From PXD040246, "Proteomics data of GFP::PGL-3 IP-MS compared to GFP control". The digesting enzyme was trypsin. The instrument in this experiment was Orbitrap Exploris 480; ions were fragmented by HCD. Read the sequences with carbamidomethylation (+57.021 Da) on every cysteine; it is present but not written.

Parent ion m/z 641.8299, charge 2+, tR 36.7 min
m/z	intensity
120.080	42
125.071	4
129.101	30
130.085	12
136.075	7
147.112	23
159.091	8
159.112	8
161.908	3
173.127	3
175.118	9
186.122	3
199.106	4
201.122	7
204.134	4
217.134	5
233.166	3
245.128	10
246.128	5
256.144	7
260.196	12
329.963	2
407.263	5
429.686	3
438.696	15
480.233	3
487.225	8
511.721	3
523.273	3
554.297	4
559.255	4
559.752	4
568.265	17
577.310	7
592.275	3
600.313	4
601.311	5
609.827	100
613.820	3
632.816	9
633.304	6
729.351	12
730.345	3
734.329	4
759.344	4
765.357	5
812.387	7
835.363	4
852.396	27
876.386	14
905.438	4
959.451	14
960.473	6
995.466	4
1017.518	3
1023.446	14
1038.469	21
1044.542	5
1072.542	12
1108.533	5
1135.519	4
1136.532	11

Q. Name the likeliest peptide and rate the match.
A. NRTDLEM[Oxidation]FLK (0.90)

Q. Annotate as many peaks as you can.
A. y1 at 147.11, y2 at 260.20, y3 at 407.26, y4 at 554.30, b4 at 487.23, b5 at 600.31, b6 at 729.35, b7 at 876.39, b7++ at 438.70, b8 at 1023.45, b9 at 1136.53, y1-H2O at 129.10, y1-NH3 at 130.09, y8-NH3 at 995.47, b7-CH4SO at 812.39, b7-H2O++ at 429.69, b8-CH4SO at 959.45, b9-CH4SO at 1072.54, a9 at 1108.53, precursor-CH4SO++ at 609.83, precursor-H2O++ at 632.82, precursor-NH3++ at 633.30, imm F at 120.08

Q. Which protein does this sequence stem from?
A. DRBM domain-containing protein (rde-4, G5EBF5), residues 32 to 41.